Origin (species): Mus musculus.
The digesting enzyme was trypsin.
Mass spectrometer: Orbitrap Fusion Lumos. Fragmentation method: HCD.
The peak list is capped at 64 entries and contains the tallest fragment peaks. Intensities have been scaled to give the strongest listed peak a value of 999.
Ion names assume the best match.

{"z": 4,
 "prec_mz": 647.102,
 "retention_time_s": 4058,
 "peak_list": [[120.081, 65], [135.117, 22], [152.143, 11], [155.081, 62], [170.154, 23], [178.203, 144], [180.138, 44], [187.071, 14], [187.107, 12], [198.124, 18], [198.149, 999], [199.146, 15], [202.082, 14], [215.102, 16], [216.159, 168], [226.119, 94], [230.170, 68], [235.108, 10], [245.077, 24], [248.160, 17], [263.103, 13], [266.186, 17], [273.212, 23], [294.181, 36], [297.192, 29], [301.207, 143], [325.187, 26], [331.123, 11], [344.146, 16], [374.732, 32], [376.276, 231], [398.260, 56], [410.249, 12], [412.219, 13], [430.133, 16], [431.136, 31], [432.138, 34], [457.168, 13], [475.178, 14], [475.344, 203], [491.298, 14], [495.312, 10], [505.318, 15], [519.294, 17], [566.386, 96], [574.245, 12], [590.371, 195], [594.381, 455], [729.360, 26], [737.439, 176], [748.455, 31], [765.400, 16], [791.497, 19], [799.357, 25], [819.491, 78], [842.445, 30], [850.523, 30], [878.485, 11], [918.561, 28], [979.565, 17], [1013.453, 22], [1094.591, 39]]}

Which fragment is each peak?
mz,ion
376.276,y1
475.344,y2
590.371,y3
737.439,y4
850.523,y5
979.565,y6
1094.591,y7
301.207,b1
398.260,b2
495.312,b3
594.381,b4
748.455,b6
819.491,b7
918.561,b8
273.212,a1
566.386,a4
791.497,a7
155.081,internal PG
187.071,internal GE
187.107,internal VS
202.082,internal SGG
215.102,internal VD
226.119,internal PGA
235.108,internal FD-CO
245.077,internal DE
263.103,internal FD
294.181,internal PPV
325.187,internal VPGA
331.123,internal GSGE
344.146,internal EVD
412.219,internal PGAVS
519.294,internal PPVPGA
120.081,immonium F
230.170,cleaved tag

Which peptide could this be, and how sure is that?
(+229.16)-APPVPGAVSGGSGEVDELFDVK(+229.16) (prob. 0.99)